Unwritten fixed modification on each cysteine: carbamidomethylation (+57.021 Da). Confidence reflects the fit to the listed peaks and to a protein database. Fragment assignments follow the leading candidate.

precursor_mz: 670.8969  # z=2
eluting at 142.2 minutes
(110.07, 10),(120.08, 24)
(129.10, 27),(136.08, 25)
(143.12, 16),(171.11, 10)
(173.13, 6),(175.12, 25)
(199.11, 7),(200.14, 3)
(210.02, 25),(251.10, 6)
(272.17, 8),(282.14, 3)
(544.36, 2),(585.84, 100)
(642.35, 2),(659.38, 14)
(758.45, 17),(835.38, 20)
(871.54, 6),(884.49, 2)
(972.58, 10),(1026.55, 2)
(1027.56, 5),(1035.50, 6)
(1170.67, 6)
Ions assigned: {"a2": 143.12, "b2": 171.11, "y1": 175.12, "internal PT": 199.11, "y4": 544.36, "y10++": 585.84, "y5-NH3": 642.35, "y5": 659.38, "y6": 758.45, "y7": 871.54, "y8": 972.58, "y10": 1170.67}
Interpretation: GLPTTLVDQLKR
Assignment confidence: 0.99
Modified residues: none; Calculated monoisotopic mass: 1339.7823 Da; Error: -2.3 ppm; Intensity explained: 55%; Species: Pseudomonas putida; Observed mass: 1339.779 Da

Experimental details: The sample material stems from Pseudomonas putida KT2440. Experimental condition: strain: PaW85 (KT2440 isogenic); material: whole cells; genotype: wild type; medium: M9 glucose + casamino acids; time: mid-log phase. The proteins had been digested by trypsin. Acquisition was done on LTQ Orbitrap XL.